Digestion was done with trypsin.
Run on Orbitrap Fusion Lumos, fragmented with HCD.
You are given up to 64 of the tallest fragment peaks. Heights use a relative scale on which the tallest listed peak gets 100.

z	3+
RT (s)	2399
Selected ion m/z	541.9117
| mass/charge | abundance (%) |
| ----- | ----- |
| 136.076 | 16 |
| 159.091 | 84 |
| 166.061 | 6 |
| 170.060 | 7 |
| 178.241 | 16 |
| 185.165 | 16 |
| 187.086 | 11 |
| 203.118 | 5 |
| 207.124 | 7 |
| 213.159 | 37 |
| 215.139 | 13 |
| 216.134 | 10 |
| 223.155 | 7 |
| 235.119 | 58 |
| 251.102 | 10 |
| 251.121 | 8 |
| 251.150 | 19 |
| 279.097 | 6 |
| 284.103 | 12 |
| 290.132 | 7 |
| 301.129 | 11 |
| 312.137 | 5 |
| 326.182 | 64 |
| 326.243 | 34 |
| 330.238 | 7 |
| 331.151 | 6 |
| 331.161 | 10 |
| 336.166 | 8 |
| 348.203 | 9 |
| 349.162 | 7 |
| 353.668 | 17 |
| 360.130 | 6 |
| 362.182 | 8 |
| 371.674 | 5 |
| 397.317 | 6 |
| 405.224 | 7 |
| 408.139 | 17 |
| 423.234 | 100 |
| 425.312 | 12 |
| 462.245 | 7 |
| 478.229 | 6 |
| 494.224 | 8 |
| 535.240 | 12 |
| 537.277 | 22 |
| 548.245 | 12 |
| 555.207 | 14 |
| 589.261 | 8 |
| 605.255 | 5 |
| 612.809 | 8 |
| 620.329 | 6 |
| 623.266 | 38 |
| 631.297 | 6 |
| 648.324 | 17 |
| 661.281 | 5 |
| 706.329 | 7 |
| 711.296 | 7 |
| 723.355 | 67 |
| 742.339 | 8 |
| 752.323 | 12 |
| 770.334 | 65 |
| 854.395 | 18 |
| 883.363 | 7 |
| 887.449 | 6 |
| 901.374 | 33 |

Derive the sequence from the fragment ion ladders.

Precursor (3+) at m/z 541.9117: neutral mass 1622.713 Da.

y fragments, read from the C-terminus, starting with one water and one proton (19.018):
y ion 326.182: +307.164 = an open gap
y ion 423.234: +97.052 = P
y ion 537.277: +114.043 = N
y ion 723.355: +186.078 = W
y ion 854.395: +131.040 = M
From the last y ion up to MH+: 769.33 = an open gap

Start at 1.007 (a proton) and follow the b series from the N-terminus:
b2 216.134: +215.127 = a gap that could be K + S
b3 331.161: +115.027 = D
b4 494.224: +163.063 = Y
b5 623.266: +129.042 = E
b6 770.334: +147.068 = F
b7 901.374: +131.040 = M

So far the sequence reads <gap 215.127>DYEFMWNP<gap 307.164>, with masses in place of the unread parts.

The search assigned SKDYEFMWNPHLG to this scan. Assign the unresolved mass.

215.127: SK, 215.127 by calculation
307.164: HLG, 307.164 by calculation
The whole peptide comes to 1622.719 Da, against 1622.713 measured.

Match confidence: 99%
Fragment ions: imm Y = 136.076; imm W = 159.091; internal PH-28 = 207.124; b2 = 216.134; internal HL-28 = 223.155; internal PH = 235.119; internal DY-28 = 251.102; internal HL = 251.150; internal DY = 279.097; internal WN = 301.129; b5^2 = 312.137; y3 = 326.182; b3 = 331.161; internal PHL = 348.203; internal NPH = 349.162; y6-17^2 = 353.668; y6^2 = 362.182; y4-18 = 405.224; internal DYE = 408.139; y4 = 423.234; internal NPHL = 462.245; b4 = 494.224; internal WNPH = 535.240; y5 = 537.277; internal DYEF = 555.207; b5-18 = 605.255; b5 = 623.266; y6-17 = 706.329; y6 = 723.355; a6 = 742.339; b6-18 = 752.323; b6 = 770.334; y7 = 854.395; b7-18 = 883.363; b7 = 901.374